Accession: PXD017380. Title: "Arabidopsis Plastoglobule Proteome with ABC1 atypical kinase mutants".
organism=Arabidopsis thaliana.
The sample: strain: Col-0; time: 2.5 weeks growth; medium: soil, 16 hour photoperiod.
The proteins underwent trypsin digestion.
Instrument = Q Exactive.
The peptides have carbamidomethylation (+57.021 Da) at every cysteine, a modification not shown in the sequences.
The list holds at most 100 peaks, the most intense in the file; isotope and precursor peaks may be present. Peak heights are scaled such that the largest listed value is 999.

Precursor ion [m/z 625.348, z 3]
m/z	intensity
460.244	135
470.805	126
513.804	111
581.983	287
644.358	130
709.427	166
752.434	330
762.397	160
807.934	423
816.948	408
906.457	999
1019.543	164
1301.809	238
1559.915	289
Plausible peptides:
* LQELKDKIGSGSTQEIK (strong)
Mods: none; Calculated mass: 1873.0157 Da; Matched intensity: 63%; Bond coverage: 6 of 16; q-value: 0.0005; Neutral mass: 1873.022 Da; Residues whose order the peaks leave open: L1-Q2, L4-K7, G9-S10, G11-E15, I16-K17
Assigned peaks:
752.434,y14^2
762.397,y7
807.934,b15^2
816.948,y15^2
906.457,y9
1019.543,y10